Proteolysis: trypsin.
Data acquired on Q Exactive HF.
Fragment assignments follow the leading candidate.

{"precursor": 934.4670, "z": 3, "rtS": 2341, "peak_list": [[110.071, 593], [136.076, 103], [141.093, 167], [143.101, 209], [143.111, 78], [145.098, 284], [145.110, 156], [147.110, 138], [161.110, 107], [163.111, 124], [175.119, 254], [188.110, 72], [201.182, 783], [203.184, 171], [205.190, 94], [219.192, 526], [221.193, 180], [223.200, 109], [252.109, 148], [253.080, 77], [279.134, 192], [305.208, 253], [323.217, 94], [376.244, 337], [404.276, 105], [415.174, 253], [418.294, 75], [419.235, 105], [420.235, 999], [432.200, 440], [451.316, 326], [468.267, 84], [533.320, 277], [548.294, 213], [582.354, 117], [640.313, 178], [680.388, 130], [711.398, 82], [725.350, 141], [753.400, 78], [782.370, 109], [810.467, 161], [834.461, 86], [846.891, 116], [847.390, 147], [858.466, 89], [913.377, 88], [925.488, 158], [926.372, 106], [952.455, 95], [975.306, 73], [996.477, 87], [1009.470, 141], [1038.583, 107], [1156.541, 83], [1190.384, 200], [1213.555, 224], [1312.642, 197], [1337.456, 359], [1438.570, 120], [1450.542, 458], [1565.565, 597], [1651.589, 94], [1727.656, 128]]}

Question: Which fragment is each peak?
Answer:
* 451.316 = y1 +K(itraq8)
* 582.354 = y2 +M
* 711.398 = y3 +E
* 810.467 = y4 +V
* 925.488 = y5 +D
* 1038.583 = y6 +L
* 376.244 = b1 +(itraq8)-A
* 548.294 = b3 +GD
* 952.455 = b7
* 1009.470 = b8 +G
* 1156.541 = b9 +F
* 1213.555 = b10 +G
* 1312.642 = b11 +V
* 725.350 = b12 2+ +H
* 782.370 = b13 2+ +N
* 846.891 = b14 2+ +E
* 996.477 = b17 2+ +ALD
* 110.071 = imm(H)
* 847.390 = b14 2+ M+1

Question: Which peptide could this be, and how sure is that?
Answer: (itraq8)-AGDSSTEGFGVHNEALDVEMK(itraq8), almost certain, 99%

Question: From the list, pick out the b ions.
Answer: b1, b3, b7, b8, b9, b10, b11, b12, b13, b14 and b17.

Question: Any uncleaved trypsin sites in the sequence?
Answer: Missed sites: 0.

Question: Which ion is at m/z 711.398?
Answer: Assignment for m/z 711.398: y3, i.e. the last 3 residues (EMK), charge 1+.

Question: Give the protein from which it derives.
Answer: Laminin subunit alpha (C7M84_002668, A0A423TQC0), residues 2018 to 2038.